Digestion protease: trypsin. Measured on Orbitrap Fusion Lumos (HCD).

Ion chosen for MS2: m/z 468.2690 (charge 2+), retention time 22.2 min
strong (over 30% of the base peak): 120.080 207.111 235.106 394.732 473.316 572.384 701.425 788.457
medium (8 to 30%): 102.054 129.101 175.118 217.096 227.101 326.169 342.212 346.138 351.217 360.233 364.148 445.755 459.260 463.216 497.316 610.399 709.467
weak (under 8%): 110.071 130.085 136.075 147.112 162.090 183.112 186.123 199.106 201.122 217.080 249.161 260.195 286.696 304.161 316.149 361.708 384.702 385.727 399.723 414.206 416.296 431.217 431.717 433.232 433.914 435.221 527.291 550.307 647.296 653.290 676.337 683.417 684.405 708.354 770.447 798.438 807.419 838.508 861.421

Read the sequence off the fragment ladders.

With m/z 468.2690 and charge 2+, the precursor has a neutral mass of 934.523 Da.

y ions, from the C-terminus, starting at water plus a proton (19.018):
y1 175.118: +156.100 = R
y2 360.233: +185.115 = K(+57.02)
y3 473.316: +113.083 = L/I
y4 572.384: +99.068 = V
y5 701.425: +129.041 = E
y6 788.457: +87.032 = S
Remaining mass between the last y ion and MH+: 147.07 = F

Stepping through the b ions from the N-terminus, beginning from a proton (1.007):
b2 235.106: +234.099 = a gap (could be A + Y, or F + S, or H + P, in either order)
b3 364.148: +129.042 = E
b4 463.216: +99.068 = V
Gap between the last b ion and the whole peptide (MH+, less water): 454.30 = residues left unassigned

The match is the peptide FSEVLK[+57.0215]R. Its calculated mass is 934.524 Da. Note that the steps do not separate L from I.

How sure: strong, 90%
Fragment matches: E immonium at 102.05; F immonium at 120.08; y1 at 175.12; a2 at 207.11; internal-SE at 217.08; b2-H2O at 217.10; b2 at 235.11; y4 2+ at 286.70; internal-SEV at 316.15; y5-H2O 2+ at 342.21; b3-H2O at 346.14; y5 2+ at 351.22; y2 at 360.23; b3 at 364.15; y6-H2O 2+ at 385.73; y6 2+ at 394.73; a4 at 435.22; parent-H2O 2+ at 459.26; b4 at 463.22; y3 at 473.32; y4 at 572.38; y5-H2O at 683.42; y5-NH3 at 684.41; y5 at 701.43; y6-H2O at 770.45; y6 at 788.46